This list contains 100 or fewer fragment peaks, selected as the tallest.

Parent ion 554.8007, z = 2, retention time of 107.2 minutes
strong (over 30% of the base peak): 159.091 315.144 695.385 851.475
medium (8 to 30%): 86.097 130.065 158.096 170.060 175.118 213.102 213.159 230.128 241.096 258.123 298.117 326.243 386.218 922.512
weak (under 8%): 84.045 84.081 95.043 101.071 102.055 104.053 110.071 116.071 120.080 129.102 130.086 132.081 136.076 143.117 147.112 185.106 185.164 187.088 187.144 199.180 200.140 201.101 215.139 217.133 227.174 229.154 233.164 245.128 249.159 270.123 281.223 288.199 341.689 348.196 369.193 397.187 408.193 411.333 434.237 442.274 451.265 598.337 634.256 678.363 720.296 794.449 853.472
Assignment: WAGVPFYIR
Estimated probability: 0.99
Theoretical neutral mass: 1107.5866 Da | Mass error: +0.3 ppm | Intensity explained: 62% | Bond coverage: 8 of 8 | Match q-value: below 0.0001 | Protein: Glucose-6-phosphate 1-dehydrogenase (zwf, A0ABN3ZDJ3) | Measured neutral mass: 1107.587 Da | Order not shown by the fragments: none
Fragment matches: 86.097 imm(L/I), 120.080 imm(F), 136.076 imm(Y), 159.091 imm(W), 175.118 y1, 217.133 int PF-CO, 230.128 a2, 245.128 int PF, 258.123 b2, 288.199 y2, 315.144 b3, 348.196 y5^2, 408.193 int PFY, 434.237 y3-NH3, 451.265 y3, 598.337 y4, 678.363 y5-NH3, 695.385 y5, 794.449 y6, 851.475 y7, 922.512 y8

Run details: Sample from Bacillus atrophaeus ATCC 9372. Sample conditions: strain: ATCC 9372; material: spores; extract: SDS-PAGE single band, trypsin digest. The sample was digested using trypsin. Spectra from Q Exactive HF.